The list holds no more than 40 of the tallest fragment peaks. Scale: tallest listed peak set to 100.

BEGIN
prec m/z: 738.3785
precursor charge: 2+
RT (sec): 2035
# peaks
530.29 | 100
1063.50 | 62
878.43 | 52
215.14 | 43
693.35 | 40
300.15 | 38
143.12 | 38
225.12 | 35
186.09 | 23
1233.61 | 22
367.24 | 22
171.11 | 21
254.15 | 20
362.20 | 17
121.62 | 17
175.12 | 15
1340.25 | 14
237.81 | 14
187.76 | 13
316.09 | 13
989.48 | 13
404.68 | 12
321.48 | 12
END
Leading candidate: ELGIGQGQYPASQK, probability 99%
Modified residues: none
Elemental formula: C64H102N18O22
Theoretical neutral mass: 1474.7416 Da
Matched intensity: 75%
Backbone bonds with an ion: 7 of 13
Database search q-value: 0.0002
Source protein: Uncharacterized protein (ASPBRDRAFT_41242, A0A1L9UPA3)
Species: Aspergillus brasiliensis
Observed mass: 1474.742 Da
Order taken from the database: E1-L2, G5-Q6, G7-Q8, P10-A11, S12-K14
Peak identities:
362.20 → y(3)+
530.29 → y(5)+
693.35 → y(6)+
878.43 → y(8)+
1063.50 → y(10)+
1233.61 → y(12)+
300.15 → b(3)+
225.12 → b(2)-H2O+
215.14 → a(2)+
143.12 → internal LG-CO
171.11 → internal LG
186.09 → internal GQ

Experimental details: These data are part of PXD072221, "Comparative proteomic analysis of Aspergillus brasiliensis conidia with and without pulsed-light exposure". Species: Aspergillus brasiliensis CBS 101740. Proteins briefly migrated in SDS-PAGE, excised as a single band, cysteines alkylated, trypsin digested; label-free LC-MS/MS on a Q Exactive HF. Conditions of this sample: strain: CBS 101740; material: conidia; treatment: pulsed light; dose: 1.24 J/cm2. Enzyme used for proteolysis: trypsin. Instrument | Q Exactive HF.